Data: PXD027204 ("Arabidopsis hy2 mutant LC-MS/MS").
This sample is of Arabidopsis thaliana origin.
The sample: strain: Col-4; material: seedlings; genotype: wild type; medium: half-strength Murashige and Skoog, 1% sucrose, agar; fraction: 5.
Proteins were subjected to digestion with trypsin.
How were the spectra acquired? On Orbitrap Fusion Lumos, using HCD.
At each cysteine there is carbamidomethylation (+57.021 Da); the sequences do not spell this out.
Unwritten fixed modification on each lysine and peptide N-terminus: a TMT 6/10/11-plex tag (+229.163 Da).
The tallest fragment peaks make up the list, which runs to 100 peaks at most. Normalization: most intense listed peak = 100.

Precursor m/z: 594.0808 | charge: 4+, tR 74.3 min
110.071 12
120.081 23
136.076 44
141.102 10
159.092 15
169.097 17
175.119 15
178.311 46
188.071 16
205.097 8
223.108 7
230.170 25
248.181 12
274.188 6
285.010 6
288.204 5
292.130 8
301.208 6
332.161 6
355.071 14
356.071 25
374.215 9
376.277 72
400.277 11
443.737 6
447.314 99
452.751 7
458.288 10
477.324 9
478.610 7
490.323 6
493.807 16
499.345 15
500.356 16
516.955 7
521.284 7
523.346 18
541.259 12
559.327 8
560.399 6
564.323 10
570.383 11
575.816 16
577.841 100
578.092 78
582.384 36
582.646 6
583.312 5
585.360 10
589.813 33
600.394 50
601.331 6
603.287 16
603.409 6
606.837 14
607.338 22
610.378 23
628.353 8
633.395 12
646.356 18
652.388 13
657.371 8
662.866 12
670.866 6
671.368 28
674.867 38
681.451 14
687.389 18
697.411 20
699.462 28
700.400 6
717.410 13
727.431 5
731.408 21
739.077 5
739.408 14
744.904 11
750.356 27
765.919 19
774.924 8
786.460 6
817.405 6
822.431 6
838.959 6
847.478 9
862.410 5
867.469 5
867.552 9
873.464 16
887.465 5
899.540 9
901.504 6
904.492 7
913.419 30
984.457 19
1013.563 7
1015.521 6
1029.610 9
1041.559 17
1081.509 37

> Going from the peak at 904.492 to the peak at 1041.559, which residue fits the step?
The spacing of 137.067 matches histidine (H), whose residue mass is 137.059.

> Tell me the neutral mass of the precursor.
The value is 2372.294 Da, the product of (m/z − 1.00728) and 4.

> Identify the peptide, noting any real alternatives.
IFLEDGHHIGISQSYAK 0.99

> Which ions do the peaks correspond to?
immonium H (110.071); immonium F (120.081); immonium Y (136.076); whole tag (230.170); y1 (376.277); y2 (447.314); b2 (490.323); b12^3 (516.955); b7^2 (521.284); b8^2 (589.813); b3 (603.409); y3 (610.378); b9^2 (646.356); b10^2 (674.867); y4 (697.411); b11^2 (731.408); b12-H2O^2 (765.919); b12^2 (774.924); b13^2 (838.959); b5 (847.478); b14-H2O^2 (873.464); b6 (904.492); a7 (1013.563); b7 (1041.559)

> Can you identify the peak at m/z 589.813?
The peak at m/z 589.813 belongs to b8^2, i.e. the first 8 residues (IFLEDGHH), charge 2+.

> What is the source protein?
Aspartate aminotransferase, mitochondrial (ASP1, P46643), residues 261 to 277 (shared; other genes: 2).

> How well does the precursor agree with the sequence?
The theoretical m/z is 594.0796, which gives an error of +2.0 ppm.

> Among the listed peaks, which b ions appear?
b2, b3, b5, b6, b7, b8, b9, b10, b11, b12 and b13.